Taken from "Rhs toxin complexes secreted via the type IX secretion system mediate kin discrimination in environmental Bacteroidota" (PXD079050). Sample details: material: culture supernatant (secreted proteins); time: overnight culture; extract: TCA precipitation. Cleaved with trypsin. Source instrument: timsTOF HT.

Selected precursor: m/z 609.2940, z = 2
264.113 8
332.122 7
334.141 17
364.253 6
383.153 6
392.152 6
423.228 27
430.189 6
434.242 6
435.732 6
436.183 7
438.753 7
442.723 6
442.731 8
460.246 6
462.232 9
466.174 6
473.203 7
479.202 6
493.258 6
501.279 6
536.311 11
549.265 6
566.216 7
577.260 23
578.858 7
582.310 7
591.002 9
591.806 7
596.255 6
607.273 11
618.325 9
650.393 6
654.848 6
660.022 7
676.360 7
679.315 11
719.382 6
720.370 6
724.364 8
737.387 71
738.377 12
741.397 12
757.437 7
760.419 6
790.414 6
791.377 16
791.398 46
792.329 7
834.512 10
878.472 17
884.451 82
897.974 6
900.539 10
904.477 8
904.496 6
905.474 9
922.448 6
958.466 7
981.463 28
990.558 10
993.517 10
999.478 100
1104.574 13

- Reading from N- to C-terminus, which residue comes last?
  Lysine (K)

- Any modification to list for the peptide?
  No, there is none to report.

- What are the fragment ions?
  b3 334.14, y3 423.23, y7^2 442.73, y4 536.31, y6-H2O 719.38, y6 737.39, y7 884.45, y8-H2O 981.46, y8 999.48

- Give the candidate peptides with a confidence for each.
  AFDFSNIFEK (prob. 99%)

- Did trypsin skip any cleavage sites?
  The peptide contains none.